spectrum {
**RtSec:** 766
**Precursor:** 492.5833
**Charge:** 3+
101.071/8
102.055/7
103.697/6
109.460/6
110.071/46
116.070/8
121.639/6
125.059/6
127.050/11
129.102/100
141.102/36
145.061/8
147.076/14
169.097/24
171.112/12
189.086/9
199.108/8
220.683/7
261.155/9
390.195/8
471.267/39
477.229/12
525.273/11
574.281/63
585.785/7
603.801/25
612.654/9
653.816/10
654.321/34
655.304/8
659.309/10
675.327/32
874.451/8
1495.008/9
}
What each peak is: {"y(3) +GGK": 261.155, "y(4) +E": 390.195, "y(5) +S": 477.229, "y(6) +P": 574.281, "y(7) +T": 675.327, "y(9) +AK": 874.451, "y(13)++": 603.801, "y(14)++ +T": 654.321, "b(2) +AP": 169.097, "y(1)-H2O": 129.102, "b(8)-H2O": 655.304, "a(2)": 141.102, "SG-H2O internal": 127.050, "SG internal": 145.061, "PT-CO internal": 171.112, "TS internal": 189.086, "PT internal": 199.108, "imm E": 102.055}
Best match: APTSGTSAKTPSEGGK
Reliability: 99%
Alternative assignments: none in contention
Calculated mass: 1474.7264 Da | Mass error: +1.2 ppm | Cleavages seen: 8 of 15 | Organism: Homo sapiens

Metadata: organism=Homo sapiens. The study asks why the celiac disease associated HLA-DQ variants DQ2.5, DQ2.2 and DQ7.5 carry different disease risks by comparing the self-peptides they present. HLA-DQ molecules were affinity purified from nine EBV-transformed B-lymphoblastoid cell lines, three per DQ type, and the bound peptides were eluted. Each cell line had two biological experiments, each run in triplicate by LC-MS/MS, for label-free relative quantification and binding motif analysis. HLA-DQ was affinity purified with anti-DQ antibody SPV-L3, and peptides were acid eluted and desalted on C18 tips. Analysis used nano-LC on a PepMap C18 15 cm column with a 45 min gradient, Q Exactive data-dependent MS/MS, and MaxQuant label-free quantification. Experimental condition: strain: EBV-transformed B-lymphoblastoid cell line; material: cells; medium: RPMI with 10% fetal calf serum; extract: HLA-DQ bound peptides, anti-DQ affinity purification and acid elution; method: nano-LC C18, Q Exactive data-dependent acquisition, positive mode. Fragmentation | HCD.